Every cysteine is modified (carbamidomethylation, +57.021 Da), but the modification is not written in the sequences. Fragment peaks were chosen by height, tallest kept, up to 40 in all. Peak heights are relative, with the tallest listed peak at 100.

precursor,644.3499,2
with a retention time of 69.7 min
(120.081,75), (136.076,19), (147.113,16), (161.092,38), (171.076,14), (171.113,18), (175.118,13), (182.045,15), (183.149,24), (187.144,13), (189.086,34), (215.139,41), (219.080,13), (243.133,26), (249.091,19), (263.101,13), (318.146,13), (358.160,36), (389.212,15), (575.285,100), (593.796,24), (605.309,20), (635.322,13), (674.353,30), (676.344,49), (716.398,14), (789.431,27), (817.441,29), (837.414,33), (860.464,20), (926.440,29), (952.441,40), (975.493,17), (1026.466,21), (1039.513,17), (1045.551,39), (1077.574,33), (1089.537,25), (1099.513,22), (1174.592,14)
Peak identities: 147.113 [y1 +K], 389.212 [y3 +NQ], 716.398 [y6 +DIV], 817.441 [y7 +T], 1045.551 [y9 +DI], 1174.592 [y10 +E], 243.133 [b2 +IE], 358.160 [b3 +D], 215.139 [a2]
Interpretation: IEDITDIVNQK, fairly confident, 90%
Elemental formula: C55H94N14O21 | Calculated monoisotopic mass: 1286.6718 Da | Mass error: +10.4 ppm | Explained intensity: 21% | Observed mass: 1286.685 Da
Another precursor seems to contribute: TPNDAIAGLMER (2+, m/z 644.33): 175.118 [y1], 605.309 [y5], 676.344 [y6], 789.431 [y7], 860.464 [y8], 975.493 [y9], 1089.537 [y10]

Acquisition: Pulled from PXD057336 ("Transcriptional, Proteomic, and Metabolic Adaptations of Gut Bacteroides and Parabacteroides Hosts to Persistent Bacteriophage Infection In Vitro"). The digest was prepared with trypsin. Fragmentation by HCD; spectra measured on Orbitrap Exploris 480.